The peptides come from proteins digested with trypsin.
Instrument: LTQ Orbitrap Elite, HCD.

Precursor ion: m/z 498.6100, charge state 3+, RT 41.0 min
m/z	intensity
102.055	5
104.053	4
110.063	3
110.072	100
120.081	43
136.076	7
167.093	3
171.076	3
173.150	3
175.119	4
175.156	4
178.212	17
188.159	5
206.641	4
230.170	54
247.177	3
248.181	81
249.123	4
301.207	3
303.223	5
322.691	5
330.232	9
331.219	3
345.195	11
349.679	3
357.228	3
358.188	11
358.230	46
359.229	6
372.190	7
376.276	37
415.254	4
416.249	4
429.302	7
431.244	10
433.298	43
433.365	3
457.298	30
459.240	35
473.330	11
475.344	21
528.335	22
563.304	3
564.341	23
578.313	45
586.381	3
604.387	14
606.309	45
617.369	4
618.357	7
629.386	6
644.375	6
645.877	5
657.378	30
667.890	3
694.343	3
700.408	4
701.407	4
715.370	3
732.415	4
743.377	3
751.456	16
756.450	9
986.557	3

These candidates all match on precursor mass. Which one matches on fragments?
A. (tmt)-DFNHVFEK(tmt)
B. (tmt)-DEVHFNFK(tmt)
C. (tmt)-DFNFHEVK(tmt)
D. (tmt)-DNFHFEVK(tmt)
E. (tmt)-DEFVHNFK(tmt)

D

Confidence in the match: confident, 99%
Peak labels:
- 110.072: Imm-H
- 230.170: intact tag
- 606.309: b3
- 578.313: a3
- 120.081: Imm-F
- 376.276: y1
- 459.240: b2
- 475.344: y2
- 751.456: y4
- 604.387: y3
- 345.195: b1
- 431.244: a2
- 372.190: b4^2
- 102.055: Imm-E
- 586.381: y3-H2O